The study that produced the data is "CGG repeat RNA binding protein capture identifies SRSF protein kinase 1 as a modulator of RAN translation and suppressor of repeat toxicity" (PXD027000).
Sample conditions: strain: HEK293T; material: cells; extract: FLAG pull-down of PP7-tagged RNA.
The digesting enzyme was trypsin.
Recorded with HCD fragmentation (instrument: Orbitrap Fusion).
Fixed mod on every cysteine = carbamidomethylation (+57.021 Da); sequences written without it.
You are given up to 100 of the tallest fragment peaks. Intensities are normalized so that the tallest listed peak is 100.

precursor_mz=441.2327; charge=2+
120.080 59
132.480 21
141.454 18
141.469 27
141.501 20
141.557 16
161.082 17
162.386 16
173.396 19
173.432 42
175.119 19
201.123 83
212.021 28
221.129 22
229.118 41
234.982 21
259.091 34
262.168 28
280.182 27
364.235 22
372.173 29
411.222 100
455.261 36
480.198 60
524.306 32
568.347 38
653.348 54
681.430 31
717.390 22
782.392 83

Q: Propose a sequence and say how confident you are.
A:
#1 VEEIMEK[Label:2H(4)]	99%

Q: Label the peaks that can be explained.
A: 201.123 a2 | 229.118 b2 | 259.091 internal EE | 262.168 y2-H2O | 280.182 y2 | 411.222 y3 | 524.306 y4 | 653.348 y5 | 782.392 y6

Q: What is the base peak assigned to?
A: m/z 411.222 is due to y3, that is, the last 3 residues (MEK), charge 1+.

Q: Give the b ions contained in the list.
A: b2.

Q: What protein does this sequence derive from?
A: Protein phosphatase 1B (PPM1B, O75688), residues 320 to 326.

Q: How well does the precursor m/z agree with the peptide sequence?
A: We calculate m/z 441.2330, so the error is -0.6 ppm.